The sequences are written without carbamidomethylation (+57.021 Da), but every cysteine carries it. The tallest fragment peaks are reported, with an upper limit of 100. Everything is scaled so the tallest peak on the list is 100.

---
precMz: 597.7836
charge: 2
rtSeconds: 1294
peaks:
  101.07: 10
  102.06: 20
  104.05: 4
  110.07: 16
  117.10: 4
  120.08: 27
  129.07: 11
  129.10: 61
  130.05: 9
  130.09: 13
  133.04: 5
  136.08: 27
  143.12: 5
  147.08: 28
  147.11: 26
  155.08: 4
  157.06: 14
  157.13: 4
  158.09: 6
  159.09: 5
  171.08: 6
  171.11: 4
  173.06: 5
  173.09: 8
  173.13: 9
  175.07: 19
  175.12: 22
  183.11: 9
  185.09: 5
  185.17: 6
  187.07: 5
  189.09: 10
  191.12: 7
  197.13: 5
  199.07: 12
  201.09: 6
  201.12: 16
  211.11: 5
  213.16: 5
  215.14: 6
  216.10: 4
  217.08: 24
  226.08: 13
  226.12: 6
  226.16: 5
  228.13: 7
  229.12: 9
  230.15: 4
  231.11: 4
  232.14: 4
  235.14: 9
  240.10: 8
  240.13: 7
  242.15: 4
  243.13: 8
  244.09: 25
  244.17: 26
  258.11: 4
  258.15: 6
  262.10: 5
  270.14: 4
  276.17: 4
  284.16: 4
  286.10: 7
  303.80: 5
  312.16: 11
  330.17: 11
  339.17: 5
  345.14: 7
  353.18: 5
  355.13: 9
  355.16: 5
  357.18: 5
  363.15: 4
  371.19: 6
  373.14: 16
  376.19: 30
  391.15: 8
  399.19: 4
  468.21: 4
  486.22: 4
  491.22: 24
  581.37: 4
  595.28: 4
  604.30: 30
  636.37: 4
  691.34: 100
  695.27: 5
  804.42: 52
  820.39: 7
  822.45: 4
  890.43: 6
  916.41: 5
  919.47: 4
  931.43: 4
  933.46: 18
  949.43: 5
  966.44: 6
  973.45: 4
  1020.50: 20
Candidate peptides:
- SSSELSIDSNR: firm
Formula: C46H79N15O22 | Calculated mass: 1193.5524 Da | Precursor mass error: +0.2 ppm | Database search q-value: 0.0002 | Protein: Dystrobrevin beta-like (LOC116290881, A0A6P8HMI6) | Protein positions: 428-438 | Observed mass: 1193.553 Da | Stretches of unproven order: S9-N10
Peak identities: y1 (175.12); y3 (376.19); y4 (491.22); y5 (604.30); y6 (691.34); y7 (804.42); y8 (933.46); y9 (1020.50); b2 (175.07); b3 (262.10); b4 (391.15); y1-NH3 (158.09); b2-H2O (157.06); b3-H2O (244.09); b4-H2O (373.14); b5-H2O (486.22); a2 (147.08); a4 (363.15); int(SEL-H2O) (312.16); int(SEL) (330.17); Imm-E (102.06)

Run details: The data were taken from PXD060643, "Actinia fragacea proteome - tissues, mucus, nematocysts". The sample is from Actinia fragacea. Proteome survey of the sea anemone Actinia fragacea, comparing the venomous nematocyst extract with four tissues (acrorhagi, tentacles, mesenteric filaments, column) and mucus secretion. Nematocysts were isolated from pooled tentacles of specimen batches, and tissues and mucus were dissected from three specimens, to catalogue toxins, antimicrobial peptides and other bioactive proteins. Experimental condition: extract: SDT buffer protein extract, trypsin digest. The proteins were cleaved with trypsin. MS2 spectra: HCD, acquired on Q Exactive HF.